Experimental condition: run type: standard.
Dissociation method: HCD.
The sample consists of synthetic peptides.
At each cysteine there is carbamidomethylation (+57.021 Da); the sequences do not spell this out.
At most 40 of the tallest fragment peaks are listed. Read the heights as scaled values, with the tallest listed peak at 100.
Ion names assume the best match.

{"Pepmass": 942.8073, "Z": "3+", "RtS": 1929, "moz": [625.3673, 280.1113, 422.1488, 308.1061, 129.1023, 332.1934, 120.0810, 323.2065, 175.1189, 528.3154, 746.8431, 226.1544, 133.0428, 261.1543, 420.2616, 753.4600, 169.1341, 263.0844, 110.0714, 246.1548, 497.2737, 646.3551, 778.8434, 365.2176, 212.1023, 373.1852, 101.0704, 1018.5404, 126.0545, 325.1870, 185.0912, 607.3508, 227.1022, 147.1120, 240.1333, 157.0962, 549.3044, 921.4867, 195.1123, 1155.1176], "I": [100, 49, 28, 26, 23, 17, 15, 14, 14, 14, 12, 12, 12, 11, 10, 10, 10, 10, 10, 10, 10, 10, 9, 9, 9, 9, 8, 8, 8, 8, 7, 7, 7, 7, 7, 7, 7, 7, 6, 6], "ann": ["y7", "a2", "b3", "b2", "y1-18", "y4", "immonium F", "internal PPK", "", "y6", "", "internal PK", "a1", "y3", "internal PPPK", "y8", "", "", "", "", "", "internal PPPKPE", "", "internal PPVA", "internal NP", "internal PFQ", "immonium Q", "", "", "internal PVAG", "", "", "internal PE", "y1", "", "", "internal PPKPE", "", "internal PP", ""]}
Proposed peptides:
  CFNPPPKPEPFQFGQSSQKPPVAGGK, 90%
Mods: only the fixed ones
Chemical formula: C129H192N34O36S
Calculated mass: 2825.3959 Da
Mass error: +1.5 ppm
Matched intensity: 75%
Backbone bonds with an ion: 8 of 25
Precursor neutral mass: 2825.400 Da